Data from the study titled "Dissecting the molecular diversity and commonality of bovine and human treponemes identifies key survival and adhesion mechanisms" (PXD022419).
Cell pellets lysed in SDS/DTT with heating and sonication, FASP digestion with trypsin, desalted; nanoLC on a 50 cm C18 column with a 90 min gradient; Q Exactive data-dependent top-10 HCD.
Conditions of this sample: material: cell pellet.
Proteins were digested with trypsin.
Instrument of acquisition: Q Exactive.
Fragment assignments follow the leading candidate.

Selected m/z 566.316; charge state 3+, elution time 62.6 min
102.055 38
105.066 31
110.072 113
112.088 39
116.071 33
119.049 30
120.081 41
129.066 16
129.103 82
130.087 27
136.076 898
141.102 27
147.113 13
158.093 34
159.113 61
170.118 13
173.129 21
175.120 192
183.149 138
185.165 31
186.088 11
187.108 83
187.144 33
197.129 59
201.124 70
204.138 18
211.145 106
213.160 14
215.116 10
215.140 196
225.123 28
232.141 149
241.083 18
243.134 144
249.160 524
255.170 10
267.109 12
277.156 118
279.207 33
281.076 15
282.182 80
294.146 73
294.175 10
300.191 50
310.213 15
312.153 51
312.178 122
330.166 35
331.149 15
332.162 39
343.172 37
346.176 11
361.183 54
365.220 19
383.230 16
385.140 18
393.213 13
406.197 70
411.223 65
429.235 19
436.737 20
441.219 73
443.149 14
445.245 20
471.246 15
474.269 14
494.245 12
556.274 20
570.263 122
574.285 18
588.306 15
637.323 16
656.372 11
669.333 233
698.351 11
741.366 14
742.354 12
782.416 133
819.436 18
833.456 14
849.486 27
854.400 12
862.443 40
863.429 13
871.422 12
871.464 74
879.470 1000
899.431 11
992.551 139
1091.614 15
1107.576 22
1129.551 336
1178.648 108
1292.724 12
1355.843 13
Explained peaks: 175.120 y1+ | 312.178 y2+ | 441.219 y3+ | 570.263 y4+ | 669.333 y5+ | 782.416 y6+ | 879.470 y7+ | 992.551 y8+ | 1091.614 y9+ | 1178.648 y10+ | 474.269 y12+++ | 277.156 b2+ | 406.197 b3+ | 158.093 y1-NH3+ | 862.443 y7-NH3+ | 588.306 b5-H2O+ | 249.160 a2+ | 159.113 internal SV-CO | 173.129 internal IS-CO | 183.149 internal LP-CO | 185.165 internal VL-CO | 187.108 internal SV | 201.124 internal IS | 211.145 internal LP | 213.160 internal VL | 215.140 internal IE-CO | 225.123 internal IE-H2O | 243.134 internal IE | 267.109 internal EH | 282.182 internal ISV-H2O | 300.191 internal ISV | 310.213 internal VLP | 330.166 internal EIS | 429.235 internal EISV | 471.246 internal LVEE | 102.055 immonium E | 110.072 immonium H | 112.088 immonium R-NH3 | 136.076 immonium Y
Ranking:
#1 YIEISVLPLVEEHR (prob. 0.99)
Mods: none; Chemical formula: C78H125N19O23; Monoisotopic mass: 1695.9196 Da; Share of listed intensity explained: 74%; Neutral mass: 1695.926 Da